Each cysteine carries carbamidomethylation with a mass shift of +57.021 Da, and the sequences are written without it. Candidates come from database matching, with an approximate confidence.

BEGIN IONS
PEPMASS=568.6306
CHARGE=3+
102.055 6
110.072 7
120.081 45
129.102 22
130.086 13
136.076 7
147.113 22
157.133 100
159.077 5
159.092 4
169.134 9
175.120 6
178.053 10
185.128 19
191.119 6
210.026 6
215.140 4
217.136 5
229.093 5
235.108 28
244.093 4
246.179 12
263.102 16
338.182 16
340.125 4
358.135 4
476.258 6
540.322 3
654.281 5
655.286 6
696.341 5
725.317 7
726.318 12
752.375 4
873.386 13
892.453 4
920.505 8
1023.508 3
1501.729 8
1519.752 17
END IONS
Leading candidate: AIENNLEHDKFFVK
Conf.: 0.90
Calculated monoisotopic mass: 1702.8679 Da | Error: +1.2 ppm | Share of listed intensity explained: 61% | Cleavages seen: 5 of 13 | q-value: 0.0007 | Precursor neutral mass: 1702.870 Da | Stretches of unproven order: A1-I2, E3-E7, H8-K10
Identified fragments: 147.11: y1, 246.18: y2, 540.32: y4, 920.51: y7, 1519.75: y12, 185.13: b2, 129.10: y1-H2O, 130.09: y1-NH3, 1501.73: y12-H2O, 157.13: a2, 229.09: internal-NN, 244.09: internal-EN, 340.13: internal-ENN-H2O, 358.14: internal-ENN, 102.06: immonium E, 110.07: immonium H, 120.08: immonium F

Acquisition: Digestion protease: trypsin. Instrument: Orbitrap Fusion. Processing: isotope clusters collapsed and converted to charge 1; other peaks left as measured.